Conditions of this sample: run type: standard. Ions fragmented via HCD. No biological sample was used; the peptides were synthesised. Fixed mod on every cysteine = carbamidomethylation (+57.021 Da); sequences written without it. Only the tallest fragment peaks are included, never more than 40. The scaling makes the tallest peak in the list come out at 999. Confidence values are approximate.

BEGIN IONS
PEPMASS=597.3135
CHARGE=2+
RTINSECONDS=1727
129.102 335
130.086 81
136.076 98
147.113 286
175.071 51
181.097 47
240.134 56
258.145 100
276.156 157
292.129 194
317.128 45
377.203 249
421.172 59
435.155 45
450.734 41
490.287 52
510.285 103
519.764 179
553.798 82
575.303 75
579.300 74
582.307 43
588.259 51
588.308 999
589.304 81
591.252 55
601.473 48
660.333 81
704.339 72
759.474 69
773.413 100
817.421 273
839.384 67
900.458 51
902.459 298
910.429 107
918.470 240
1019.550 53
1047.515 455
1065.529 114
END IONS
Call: SSMERLLTEK
Assignment confidence: 99%
Modified residues: none | Calculated monoisotopic mass: 1192.6122 Da | Precursor mass error: +0.2 ppm | Backbone bonds with an ion: 8 of 9 | Precursor neutral mass: 1192.612 Da | Residues the ladder does not order: M3-E4
Annotated peaks: 147.113 y1; 276.156 y2; 377.203 y3; 490.287 y4; 759.474 y6; 1019.550 y8; 510.285 y8++; 553.798 y9++; 175.071 b2; 435.155 b4; 591.252 b5; 704.339 b6; 817.421 b7; 918.470 b8; 1047.515 b9; 129.102 y1-H2O; 130.086 y1-NH3; 258.145 y2-H2O; 900.458 b8-H2O; 450.734 b8-H2O++; 588.308 precursor-H2O++